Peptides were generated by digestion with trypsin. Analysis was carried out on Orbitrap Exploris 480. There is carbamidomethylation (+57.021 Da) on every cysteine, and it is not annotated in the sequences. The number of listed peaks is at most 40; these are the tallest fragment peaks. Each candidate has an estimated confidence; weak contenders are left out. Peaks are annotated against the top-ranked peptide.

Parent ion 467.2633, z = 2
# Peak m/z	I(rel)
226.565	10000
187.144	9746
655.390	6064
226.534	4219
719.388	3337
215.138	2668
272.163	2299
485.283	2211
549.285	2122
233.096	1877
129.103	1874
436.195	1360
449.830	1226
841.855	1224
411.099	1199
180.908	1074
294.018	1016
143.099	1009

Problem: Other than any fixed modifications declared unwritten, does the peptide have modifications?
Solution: Yes, the peptide carries oxidation on M7.

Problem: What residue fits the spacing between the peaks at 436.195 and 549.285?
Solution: The match is leucine or isoleucine (L/I): gap 113.090, residue mass 113.084.

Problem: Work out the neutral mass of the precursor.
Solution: Taking the proton mass 1.00728 off the m/z and then multiplying by 2 gives 932.512 Da.

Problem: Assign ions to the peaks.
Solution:
187.14: a2
215.14: b2
272.16: b3
436.20: y4
485.28: y5-CH4SO
549.29: y5
655.39: y7-CH4SO
719.39: y7

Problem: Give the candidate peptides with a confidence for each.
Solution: TLGIIGM[+15.9949]GR, probability 0.99

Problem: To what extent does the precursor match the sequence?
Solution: From the calculated m/z, 467.2629, an error of +0.8 ppm follows.

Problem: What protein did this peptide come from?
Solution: D-glycerate dehydrogenase (ENT72_08565, A0A172T2D2, Fervidobacterium pennivorans), residues 151 to 159 (other genes whose proteins hold it: 1).

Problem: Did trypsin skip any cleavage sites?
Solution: No site was missed.